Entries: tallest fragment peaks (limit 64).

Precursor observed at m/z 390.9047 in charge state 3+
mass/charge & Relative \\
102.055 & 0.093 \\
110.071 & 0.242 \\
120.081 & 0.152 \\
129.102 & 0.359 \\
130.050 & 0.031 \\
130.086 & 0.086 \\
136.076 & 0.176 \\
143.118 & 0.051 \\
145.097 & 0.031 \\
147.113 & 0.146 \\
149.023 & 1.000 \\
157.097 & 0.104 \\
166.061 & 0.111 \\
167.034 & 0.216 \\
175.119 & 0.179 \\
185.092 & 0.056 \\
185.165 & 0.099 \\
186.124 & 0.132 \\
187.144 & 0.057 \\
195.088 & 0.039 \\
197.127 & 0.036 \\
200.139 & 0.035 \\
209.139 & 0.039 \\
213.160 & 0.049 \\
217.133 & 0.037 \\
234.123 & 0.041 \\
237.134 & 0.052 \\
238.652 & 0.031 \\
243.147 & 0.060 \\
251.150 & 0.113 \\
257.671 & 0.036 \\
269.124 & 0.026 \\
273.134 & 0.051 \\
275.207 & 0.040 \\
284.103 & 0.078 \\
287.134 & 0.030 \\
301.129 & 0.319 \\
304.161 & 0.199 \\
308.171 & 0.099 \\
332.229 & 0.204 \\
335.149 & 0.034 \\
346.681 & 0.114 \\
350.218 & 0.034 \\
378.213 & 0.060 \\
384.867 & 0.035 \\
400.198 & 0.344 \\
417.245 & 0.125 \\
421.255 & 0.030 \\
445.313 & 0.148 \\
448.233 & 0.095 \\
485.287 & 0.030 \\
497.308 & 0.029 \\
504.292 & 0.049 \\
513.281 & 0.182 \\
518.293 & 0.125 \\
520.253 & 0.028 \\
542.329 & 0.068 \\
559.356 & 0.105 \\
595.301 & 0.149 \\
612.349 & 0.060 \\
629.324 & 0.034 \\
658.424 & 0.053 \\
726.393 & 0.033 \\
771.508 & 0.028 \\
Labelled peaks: y1 +K at 147.113, y2 +K at 275.207, y3 +G at 332.229, y4 +L at 445.313, y5 +N at 559.356, y6 +V at 658.424, y7 +L at 771.508, b2 +YH at 301.129, b3 +V at 400.198, b4 +L at 513.281, b5 +V at 612.349, b6 +N at 726.393, y1-H2O at 129.102, y1-NH3 at 130.086, y5-NH3 at 542.329, b9-NH3++ at 504.292, a2 at 273.134, a4 at 485.287, int HVL at 350.218, immonium H at 110.071, immonium Y at 136.076
Interpretation: YHVLVNLGKK, almost certain
Elemental formula: C55H91N15O13
Matched intensity: 40%
Bonds covered: 8 of 9
Protein's organism: Homo sapiens

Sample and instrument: Source species: Homo sapiens. Conditions of this sample: method: strong cation exchange fractionation; extract: strong cation exchange peptide fraction; fraction: SCX fraction X. Enzyme: trypsin. The spectra were recorded with HCD fragmentation.